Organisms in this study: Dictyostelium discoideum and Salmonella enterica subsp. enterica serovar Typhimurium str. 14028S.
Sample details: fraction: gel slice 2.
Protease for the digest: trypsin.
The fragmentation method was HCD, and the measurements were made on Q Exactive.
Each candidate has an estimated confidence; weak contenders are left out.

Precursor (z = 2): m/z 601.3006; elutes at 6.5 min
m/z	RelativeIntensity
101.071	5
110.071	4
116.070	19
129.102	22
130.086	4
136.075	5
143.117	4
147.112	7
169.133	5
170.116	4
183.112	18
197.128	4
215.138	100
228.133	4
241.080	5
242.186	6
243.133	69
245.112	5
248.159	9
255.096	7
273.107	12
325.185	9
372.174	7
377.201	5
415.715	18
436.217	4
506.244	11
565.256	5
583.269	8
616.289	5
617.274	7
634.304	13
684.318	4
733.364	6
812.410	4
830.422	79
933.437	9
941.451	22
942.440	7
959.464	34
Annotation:
147.112	y1
248.159	y2
377.201	y3
506.244	y4
634.304	y5
733.364	y6
830.422	y7
415.715	y7^2+
959.464	y8
243.133	b2
372.174	b3
129.102	y1-H2O
130.086	y1-NH3
616.289	y5-H2O
617.274	y5-NH3
812.410	y7-H2O
941.451	y8-H2O
942.440	y8-NH3
215.138	a2
169.133	internal-PV-CO
197.128	internal-PV
228.133	internal-VQ
245.112	internal-E[+14.0157]E-CO
255.096	internal-E[+14.0157]E-H2O
273.107	internal-E[+14.0157]E
325.185	internal-PVQ
583.269	internal-PVQEE
684.318	internal-PVQEET
101.071	Imm-Q
Sequence: VE[+14.0157]EPVQEETK
Estimated confidence: 0.90
Chemical formula: C51H84N12O21
Calculated mass: 1200.5874 Da
Precursor error: -0.6 ppm
Backbone bonds with an ion: 8 of 9
Protein: Uncharacterized abhydrolase domain-containing protein DDB_G0269086 (DDB_G0269086, Q55EQ3)
Neutral mass: 1200.587 Da
Stretches of unproven order: V1-E2